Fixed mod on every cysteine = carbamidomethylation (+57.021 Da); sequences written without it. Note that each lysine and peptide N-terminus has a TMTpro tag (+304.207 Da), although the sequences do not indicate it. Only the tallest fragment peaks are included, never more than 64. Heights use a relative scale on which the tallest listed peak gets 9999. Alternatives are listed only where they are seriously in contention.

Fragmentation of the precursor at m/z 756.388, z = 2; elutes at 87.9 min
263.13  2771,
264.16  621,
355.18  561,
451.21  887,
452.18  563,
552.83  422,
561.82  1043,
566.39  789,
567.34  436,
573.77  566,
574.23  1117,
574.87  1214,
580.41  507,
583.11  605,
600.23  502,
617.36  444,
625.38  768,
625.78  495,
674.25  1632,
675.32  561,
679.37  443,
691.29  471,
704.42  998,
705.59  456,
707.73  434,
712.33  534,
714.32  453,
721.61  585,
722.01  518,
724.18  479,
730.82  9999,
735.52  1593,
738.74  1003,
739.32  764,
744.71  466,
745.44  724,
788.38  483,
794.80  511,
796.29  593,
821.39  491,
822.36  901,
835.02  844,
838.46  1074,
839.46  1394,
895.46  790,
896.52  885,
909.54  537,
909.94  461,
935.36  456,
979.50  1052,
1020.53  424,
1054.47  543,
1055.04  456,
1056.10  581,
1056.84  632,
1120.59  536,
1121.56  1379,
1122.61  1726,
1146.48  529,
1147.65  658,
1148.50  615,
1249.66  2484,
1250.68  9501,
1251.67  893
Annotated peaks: 263.13 = y2, 600.23 = y5-NH3, 617.36 = y5, 674.25 = y6, 675.32 = y6 M+1, 691.29 = b4, 821.39 = y7, 838.46 = b5, 895.46 = b6, 979.50 = y9, 1121.56 = b8, 1249.66 = b9
ID: LDGTFGPEQPF
Probability: 0.90
Molecular formula: C64[13C]7H103N13[15N]2O21
Calculated mass: 1510.7628 Da
Bond coverage: 6 of 10
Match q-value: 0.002
Protein match: Putative secreted alkaline phosphatase (KY5_0421, A0A291Q135)

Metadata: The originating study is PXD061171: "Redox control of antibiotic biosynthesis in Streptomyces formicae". Taxon: Streptomyces formicae. Sample conditions: material: whole-cell biomass; medium: SFM agar; time: 5 days growth. The digesting enzyme was trypsin. Measured on Orbitrap Eclipse (CID). Fragment tolerance: 0.5 m/z.